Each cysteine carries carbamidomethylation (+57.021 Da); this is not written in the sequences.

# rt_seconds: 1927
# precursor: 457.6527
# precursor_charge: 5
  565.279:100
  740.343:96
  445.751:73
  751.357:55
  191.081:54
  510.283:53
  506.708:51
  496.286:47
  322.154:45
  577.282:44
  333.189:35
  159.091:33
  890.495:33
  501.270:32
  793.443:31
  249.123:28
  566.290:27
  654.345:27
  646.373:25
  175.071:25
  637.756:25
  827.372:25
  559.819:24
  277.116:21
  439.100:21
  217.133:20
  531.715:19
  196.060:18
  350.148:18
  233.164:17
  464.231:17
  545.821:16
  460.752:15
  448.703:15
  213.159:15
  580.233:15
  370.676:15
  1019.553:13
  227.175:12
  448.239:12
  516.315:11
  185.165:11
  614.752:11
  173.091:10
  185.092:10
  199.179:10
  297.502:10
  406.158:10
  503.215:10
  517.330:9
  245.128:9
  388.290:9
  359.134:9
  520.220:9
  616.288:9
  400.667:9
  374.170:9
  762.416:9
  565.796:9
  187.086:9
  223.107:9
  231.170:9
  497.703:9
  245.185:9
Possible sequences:
- ATNHKPLTGVVFEPFEELKK (99%)
Mods: none | Chemical formula: C106H166N26O30 | Theoretical neutral mass: 2283.2263 Da | Measured neutral mass: 2283.227 Da | Order taken from the database: A1-T2, N3-L7, T8-G9, F12-E13, L18-K20
Identified fragments:
y3: 388.290
y4: 517.330
y5: 646.373
y6: 793.443
y7: 890.495
y7^2: 445.751
y7^3: 297.502
b2: 173.091
b7: 762.416
b9^2: 460.752
b10: 1019.553
b10^2: 510.283
b11^2: 559.819
FEP internal: 374.170
FEE internal: 406.158
EPFE internal: 503.215

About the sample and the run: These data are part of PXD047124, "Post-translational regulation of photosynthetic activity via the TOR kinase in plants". The sample analysed here came from Nicotiana benthamiana. Experimental condition: material: leaf; treatment: AZD-8055 (TOR inhibitor); dose: 10 µM. The proteins were cleaved with trypsin. Acquisition: HCD on Q Exactive.